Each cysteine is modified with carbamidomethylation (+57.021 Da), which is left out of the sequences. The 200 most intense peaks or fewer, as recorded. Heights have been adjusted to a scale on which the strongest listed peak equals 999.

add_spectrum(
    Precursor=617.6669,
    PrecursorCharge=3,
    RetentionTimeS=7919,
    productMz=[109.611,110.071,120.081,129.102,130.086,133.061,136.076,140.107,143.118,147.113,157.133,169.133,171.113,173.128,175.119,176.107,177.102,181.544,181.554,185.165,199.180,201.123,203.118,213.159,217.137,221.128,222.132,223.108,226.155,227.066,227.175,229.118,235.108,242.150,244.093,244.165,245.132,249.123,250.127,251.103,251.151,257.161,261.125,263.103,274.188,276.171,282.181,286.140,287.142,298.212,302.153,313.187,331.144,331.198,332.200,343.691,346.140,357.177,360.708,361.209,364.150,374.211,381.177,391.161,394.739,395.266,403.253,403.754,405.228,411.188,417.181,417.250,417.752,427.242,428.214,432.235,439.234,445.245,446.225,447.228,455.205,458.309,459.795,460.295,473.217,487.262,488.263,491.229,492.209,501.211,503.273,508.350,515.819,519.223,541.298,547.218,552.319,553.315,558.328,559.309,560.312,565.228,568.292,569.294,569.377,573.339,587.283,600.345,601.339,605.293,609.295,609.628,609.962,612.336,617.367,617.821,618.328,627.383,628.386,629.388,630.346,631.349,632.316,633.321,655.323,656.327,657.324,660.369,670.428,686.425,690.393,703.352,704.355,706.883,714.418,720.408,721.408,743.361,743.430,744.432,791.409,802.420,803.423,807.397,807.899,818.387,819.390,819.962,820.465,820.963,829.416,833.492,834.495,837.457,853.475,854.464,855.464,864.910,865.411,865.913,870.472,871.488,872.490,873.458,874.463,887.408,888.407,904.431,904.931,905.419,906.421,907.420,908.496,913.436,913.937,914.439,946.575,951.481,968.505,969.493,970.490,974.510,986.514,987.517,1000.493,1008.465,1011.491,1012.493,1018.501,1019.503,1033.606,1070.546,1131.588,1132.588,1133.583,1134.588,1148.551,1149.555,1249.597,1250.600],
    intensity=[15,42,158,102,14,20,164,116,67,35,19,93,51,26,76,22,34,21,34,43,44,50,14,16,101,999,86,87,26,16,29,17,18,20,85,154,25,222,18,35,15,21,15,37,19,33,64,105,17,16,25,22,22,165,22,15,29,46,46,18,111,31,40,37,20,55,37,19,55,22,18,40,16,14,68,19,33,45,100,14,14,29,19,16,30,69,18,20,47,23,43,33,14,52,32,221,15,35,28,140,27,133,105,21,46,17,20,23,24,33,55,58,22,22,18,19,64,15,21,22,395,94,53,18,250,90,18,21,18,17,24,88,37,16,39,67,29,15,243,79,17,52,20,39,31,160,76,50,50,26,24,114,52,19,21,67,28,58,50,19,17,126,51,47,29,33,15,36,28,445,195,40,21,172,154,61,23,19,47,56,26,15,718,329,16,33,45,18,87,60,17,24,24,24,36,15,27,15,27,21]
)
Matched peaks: 175.119 -> y1 +R; 274.188 -> y2 +V; 405.228 -> y3 +M; 203.118 -> y3^2+; 568.292 -> y4 +Y; 655.323 -> y5 +S; 818.387 -> y6 +Y; 905.419 -> y7 +S; 1018.501 -> y8 +I; 1131.588 -> y9 +L; 706.883 -> y11^2+ +PK[+56.0262]; 276.171 -> b2 +FK; 439.234 -> b3 +Y; 720.408 -> b5 +PK[+56.0262]; 360.708 -> b5^2+; 833.492 -> b6 +L; 417.250 -> b6^2+; 946.575 -> b7 +I; 1033.606 -> b8 +S; 257.161 -> y2-NH3; 887.408 -> y7-H2O; 1000.493 -> y8-H2O; 395.266 -> int PK[+56.0262]L; 445.245 -> int YPK[+56.0262]; 508.350 -> int PK[+56.0262]LI; 558.328 -> int YPK[+56.0262]L; 573.339 -> int KYPK[+56.0262]; 120.081 -> imm(F); 136.076 -> imm(Y); 361.209 -> b5^2+ isotope; 417.752 -> b6^2+ isotope; 569.294 -> y4 isotope; 656.327 -> y5 isotope; 657.324 -> y5 2nd isotope; 721.408 -> b5 isotope; 819.390 -> y6 isotope; 834.495 -> b6 isotope; 888.407 -> y7-H2O isotope; 906.421 -> y7 isotope; 907.420 -> y7 2nd isotope; 1019.503 -> y8 isotope; 1132.588 -> y9 isotope
Ranked matches:
- FKYPK[+56.0262]LISYSYMVR, 0.90
Calculated mass: 1849.9801 Da
Precursor mass error: -0.6 ppm
Backbone bonds with an ion: 11 of 13
Protein match: Epoxide hydrolase 1 (EPHX1, P07099)
Protein positions: 415-428
Neutral mass: 1849.979 Da
Stretches of unproven order: F1-K2, P4-K5

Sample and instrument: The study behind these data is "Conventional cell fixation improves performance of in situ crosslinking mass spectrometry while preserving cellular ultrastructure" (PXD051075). Organisms in this study: Escherichia coli and Homo sapiens. Recorded for this sample: strain: A549; material: cells; treatment: 4% formaldehyde fixation; dose: 1 mM labeling reagent; time: 30 min labeling; medium: Ham's F-12K with 10% FBS. Proteins were cut into peptides with trypsin. Tandem mass spectra were obtained on Orbitrap Eclipse by means of HCD fragmentation.